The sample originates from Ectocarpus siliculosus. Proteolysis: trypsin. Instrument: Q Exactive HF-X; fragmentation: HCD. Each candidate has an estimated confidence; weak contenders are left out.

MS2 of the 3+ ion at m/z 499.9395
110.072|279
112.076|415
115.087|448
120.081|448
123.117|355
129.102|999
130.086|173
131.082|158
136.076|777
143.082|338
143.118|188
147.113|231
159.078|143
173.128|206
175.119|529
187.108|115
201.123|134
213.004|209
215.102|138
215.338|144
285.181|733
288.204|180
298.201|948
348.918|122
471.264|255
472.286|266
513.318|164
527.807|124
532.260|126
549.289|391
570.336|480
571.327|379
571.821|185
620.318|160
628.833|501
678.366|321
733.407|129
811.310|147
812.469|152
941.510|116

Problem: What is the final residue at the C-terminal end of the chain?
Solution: R (arginine).

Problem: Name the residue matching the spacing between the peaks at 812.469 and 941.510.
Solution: The difference is 129.041, which corresponds to glutamate (E), residue mass 129.043.

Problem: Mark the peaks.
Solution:
175.119,y1
513.318,y5
570.336,y6
812.469,y8
941.510,y9
471.264,y9^2
527.807,y10^2
571.327,y11^2
628.833,y12^2
678.366,y13^2
143.082,b2
620.318,y12-NH3^2
115.087,a2

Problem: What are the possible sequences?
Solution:
1. AAVDSLENKGPAVAR, probability 0.99